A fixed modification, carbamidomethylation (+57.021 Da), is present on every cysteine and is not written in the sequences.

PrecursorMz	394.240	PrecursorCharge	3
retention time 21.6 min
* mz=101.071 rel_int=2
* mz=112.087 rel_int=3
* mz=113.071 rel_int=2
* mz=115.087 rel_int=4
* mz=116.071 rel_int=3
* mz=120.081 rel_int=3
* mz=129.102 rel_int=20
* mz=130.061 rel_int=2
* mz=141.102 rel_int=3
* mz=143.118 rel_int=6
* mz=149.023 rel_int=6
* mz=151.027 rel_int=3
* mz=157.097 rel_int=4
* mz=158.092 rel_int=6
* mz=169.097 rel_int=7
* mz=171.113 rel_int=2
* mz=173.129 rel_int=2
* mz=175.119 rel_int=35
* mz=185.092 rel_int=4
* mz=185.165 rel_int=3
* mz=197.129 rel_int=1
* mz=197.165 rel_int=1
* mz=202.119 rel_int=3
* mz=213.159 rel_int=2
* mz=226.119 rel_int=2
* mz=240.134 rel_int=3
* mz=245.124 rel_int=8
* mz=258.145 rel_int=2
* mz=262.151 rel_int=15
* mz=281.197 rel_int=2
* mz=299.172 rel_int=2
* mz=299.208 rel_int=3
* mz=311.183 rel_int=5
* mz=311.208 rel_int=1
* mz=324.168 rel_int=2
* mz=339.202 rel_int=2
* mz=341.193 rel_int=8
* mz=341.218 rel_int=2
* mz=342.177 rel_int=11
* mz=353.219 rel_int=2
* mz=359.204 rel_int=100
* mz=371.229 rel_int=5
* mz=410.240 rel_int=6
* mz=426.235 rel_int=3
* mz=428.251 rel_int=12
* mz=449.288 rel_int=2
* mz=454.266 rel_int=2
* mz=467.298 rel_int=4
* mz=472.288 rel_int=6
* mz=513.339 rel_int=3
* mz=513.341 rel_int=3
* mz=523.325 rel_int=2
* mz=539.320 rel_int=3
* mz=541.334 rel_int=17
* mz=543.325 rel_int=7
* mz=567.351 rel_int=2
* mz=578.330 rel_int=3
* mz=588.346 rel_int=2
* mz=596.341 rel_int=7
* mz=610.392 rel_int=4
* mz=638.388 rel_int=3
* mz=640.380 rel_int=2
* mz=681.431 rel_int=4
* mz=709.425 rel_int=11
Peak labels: 175.119 = y1 +R, 262.151 = y2 +S, 359.204 = y3 +P, 472.288 = y4 +I, 543.325 = y5 +A, 640.380 = y6 +P, 171.113 = b2 +GL, 299.208 = b3 +K, 428.251 = b4 +E, 541.334 = b5 +I, 638.388 = b6 +P, 709.425 = b7 +A, 158.092 = y1-NH3, 245.124 = y2-NH3, 341.193 = y3-H2O, 342.177 = y3-NH3, 281.197 = b3-H2O, 141.102 = b3-H2O^2+, 410.240 = b4-H2O, 523.325 = b5-H2O, 311.183 = b6-NH3^2+, 143.118 = a2, 513.339 = a5, 610.392 = a6, 681.431 = a7, 157.097 = internal PS-CO, 169.097 = internal PA, 185.092 = internal PS, 240.134 = internal KE-H2O, 258.145 = internal KE, 353.219 = internal LKE-H2O, 371.229 = internal LKE, 112.087 = immonium R-NH3
Call: GLKEIPAIPSR 99%
Elemental formula: C53H93N15O15; Theoretical neutral mass: 1179.6976 Da; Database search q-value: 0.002; Taxon: Equus caballus; Measured neutral mass: 1179.698 Da

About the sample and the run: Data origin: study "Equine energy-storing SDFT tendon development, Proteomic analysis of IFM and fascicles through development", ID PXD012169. The material is from Equus caballus. The sample: material: superficial digital flexor tendon fascicles; time: foetus (6-9 months gestation). Proteins were cut into peptides with trypsin. The mass spectrometer used for acquisition was Q Exactive.